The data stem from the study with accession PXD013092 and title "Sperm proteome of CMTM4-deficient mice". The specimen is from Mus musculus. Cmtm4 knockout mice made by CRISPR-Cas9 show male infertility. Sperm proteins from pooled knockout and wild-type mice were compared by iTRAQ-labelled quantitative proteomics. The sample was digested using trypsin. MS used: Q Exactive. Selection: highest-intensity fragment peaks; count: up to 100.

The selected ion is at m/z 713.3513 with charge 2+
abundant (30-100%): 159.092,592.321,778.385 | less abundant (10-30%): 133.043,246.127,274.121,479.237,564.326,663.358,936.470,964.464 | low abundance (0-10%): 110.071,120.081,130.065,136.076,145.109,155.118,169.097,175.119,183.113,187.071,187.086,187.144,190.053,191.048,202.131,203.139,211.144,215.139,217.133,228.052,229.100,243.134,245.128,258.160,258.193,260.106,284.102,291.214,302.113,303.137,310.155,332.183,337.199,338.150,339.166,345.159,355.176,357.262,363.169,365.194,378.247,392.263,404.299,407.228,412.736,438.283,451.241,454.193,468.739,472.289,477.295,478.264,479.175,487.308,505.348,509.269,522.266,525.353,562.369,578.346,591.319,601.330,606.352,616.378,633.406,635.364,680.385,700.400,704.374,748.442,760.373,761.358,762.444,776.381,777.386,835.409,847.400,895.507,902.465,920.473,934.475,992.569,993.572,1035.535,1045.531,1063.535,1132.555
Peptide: (+144.10)-GYNLADWVC(+57.02)LA
Estimated confidence: 99%
Not ruled out: none in contention
PTMs: an iTRAQ 4-plex tag on the N-terminus and carbamidomethylation on C9; Monoisotopic mass: 1424.6880 Da; Residues whose order the peaks leave open: L10-A11
Annotation: 133.043 -> immonium C(cam), 136.076 -> immonium Y, 145.109 -> tag ion, 159.092 -> immonium W, 187.071 -> AD internal, 202.131 -> b1, 203.139 -> y2, 246.127 -> C(+57.02)L-CO internal, 260.106 -> VC(+57.02) internal, 274.121 -> C(+57.02)L internal, 302.113 -> DW internal, 337.199 -> a2, 345.159 -> y3-H2O, 363.169 -> y3, 365.194 -> b2, 451.241 -> a3, 479.237 -> b3, 564.326 -> a4, 592.321 -> b4, 635.364 -> a5, 663.358 -> b5, 760.373 -> b6-H2O, 761.358 -> b6-NH3, 778.385 -> b6, 936.470 -> a7, 964.464 -> b7, 1035.535 -> a8, 1045.531 -> b8-H2O, 1063.535 -> b8